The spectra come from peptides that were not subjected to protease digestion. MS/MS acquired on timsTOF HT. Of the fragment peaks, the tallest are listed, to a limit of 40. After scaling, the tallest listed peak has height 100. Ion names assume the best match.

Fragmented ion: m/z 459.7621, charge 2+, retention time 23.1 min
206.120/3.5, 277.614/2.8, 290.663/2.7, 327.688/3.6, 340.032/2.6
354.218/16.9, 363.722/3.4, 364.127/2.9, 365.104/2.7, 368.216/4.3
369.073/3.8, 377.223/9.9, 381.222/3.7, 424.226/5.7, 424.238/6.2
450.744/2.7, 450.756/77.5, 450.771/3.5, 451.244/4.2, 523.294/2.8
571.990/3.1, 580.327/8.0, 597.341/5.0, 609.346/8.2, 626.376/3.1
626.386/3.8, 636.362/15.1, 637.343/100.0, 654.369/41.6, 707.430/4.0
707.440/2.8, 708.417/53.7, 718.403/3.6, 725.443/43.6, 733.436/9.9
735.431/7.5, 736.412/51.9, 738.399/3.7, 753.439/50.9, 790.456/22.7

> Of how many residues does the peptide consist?
Residue count: 9.

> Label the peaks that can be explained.
733.436 (y7), 790.456 (y8), 654.369 (b7), 327.688 (b7 2+), 753.439 (b8), 377.223 (b8 2+), 424.226 (b4-NH3), 580.327 (b6-NH3), 290.663 (b6-NH3 2+), 636.362 (b7-H2O), 637.343 (b7-NH3), 735.431 (b8-H2O), 736.412 (b8-NH3), 368.216 (b8-H2O 2+), 626.376 (a7), 725.443 (a8), 450.756 (precursor-H2O 2+), 451.244 (precursor-NH3 2+)

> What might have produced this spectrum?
{"QGVRVGGVF": 0.99}